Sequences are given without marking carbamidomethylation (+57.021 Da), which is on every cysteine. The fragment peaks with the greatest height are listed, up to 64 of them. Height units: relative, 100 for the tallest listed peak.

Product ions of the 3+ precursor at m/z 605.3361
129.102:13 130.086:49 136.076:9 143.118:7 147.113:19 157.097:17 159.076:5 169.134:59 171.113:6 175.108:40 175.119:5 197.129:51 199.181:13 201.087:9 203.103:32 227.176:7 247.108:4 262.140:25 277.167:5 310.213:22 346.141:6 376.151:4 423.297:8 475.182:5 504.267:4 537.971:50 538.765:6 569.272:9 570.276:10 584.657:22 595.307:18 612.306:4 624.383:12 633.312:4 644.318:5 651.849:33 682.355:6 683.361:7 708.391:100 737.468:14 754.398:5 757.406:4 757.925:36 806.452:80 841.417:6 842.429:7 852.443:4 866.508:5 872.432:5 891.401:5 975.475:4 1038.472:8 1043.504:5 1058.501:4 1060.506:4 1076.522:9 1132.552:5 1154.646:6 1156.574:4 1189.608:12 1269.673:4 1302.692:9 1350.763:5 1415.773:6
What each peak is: 147.113 (y1 +K) | 262.140 (y2 +D) | 504.267 (y4 +LE) | 633.312 (y5 +E) | 975.475 (y8 +ARD) | 1076.522 (y9 +T) | 538.765 (y9^2+) | 1189.608 (y10 +L) | 595.307 (y10^2+) | 1302.692 (y11 +I) | 651.849 (y11^2+) | 1415.773 (y12 +I) | 708.391 (y12^2+) | 757.925 (y13^2+ +V) | 806.452 (y14^2+ +P) | 537.971 (y14^3+) | 203.103 (b2 +TT) | 129.102 (y1-H2O) | 130.086 (y1-NH3) | 175.108 (a2) | 169.134 (int PV-CO) | 197.129 (int PV) | 199.181 (int II-CO) | 227.176 (int II) | 310.213 (int PVI) | 423.297 (int PVII)
Interpretation: TTPVIILTARDELEDK
Probability correct: 0.99
Molecular formula: C79H136N20O28
Calculated monoisotopic mass: 1812.9833 Da
Precursor mass error: +1.7 ppm
Share of listed intensity explained: 73%
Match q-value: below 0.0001
Protein: Response regulator transcription factor (phhR, Q0K5I4)
Protein positions: 72-87
Organism: Cupriavidus necator
Precursor neutral mass: 1812.986 Da

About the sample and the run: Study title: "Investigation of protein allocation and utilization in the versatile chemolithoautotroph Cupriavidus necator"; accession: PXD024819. Taxon: Cupriavidus necator H16. Sample details: strain: H16 (DSM 428); genome: GCA_000009285.2; material: whole cells; setting: chemostat steady state; medium: minimal medium, ammonium limitation (fructose carbon source); dilution rate: 0.25 per hour. Proteolytic enzyme: trypsin. Tandem mass spectra were obtained on Q Exactive HF by means of HCD fragmentation.